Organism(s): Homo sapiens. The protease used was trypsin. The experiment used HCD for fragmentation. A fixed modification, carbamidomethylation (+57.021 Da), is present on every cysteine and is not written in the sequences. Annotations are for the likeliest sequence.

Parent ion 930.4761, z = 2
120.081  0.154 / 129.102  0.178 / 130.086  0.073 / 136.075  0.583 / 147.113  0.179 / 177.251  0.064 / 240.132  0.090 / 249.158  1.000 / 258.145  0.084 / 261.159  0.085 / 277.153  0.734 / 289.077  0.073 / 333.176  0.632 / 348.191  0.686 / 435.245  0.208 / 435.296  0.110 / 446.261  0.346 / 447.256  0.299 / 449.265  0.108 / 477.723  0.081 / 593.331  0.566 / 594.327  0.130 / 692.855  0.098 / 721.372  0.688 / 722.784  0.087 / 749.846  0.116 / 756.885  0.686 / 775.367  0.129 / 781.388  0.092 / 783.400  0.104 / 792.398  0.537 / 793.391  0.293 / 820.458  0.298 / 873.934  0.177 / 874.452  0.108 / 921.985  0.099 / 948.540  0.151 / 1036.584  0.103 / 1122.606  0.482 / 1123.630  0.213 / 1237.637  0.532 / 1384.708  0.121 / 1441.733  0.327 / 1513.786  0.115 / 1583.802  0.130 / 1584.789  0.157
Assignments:
| m/z | ion |
|---|---|
| 120.081 | imm. F |
| 129.102 | y1-H2O |
| 130.086 | y1-NH3 |
| 136.075 | imm. Y |
| 147.113 | y1 |
| 249.158 | a2 |
| 258.145 | y2-H2O |
| 261.159 | IF internal |
| 277.153 | b2 |
| 333.176 | y3 |
| 348.191 | b3 |
| 446.261 | y4 |
| 593.331 | y5 |
| 692.855 | y12++ |
| 721.372 | y13++ |
| 756.885 | y14++ |
| 783.400 | y15-H2O++ |
| 792.398 | y15++ |
| 820.458 | y7 |
| 873.934 | y16++ |
| 948.540 | y8 |
| 1122.606 | y10 |
| 1237.637 | y11 |
| 1384.708 | y12 |
| 1441.733 | y13 |
| 1583.802 | y15 |
| 1584.789 | b15 |
Possible sequences:
1) IYAAGFDSSKNIFLGEK | 0.99
PTMs: none; Matched intensity: 80%; Backbone bonds with an ion: 14 of 16; From protein: E3 ubiquitin-protein ligase pellino homolog 1 (PELI1, Q96FA3); Position in protein: 153-169; Species: Homo sapiens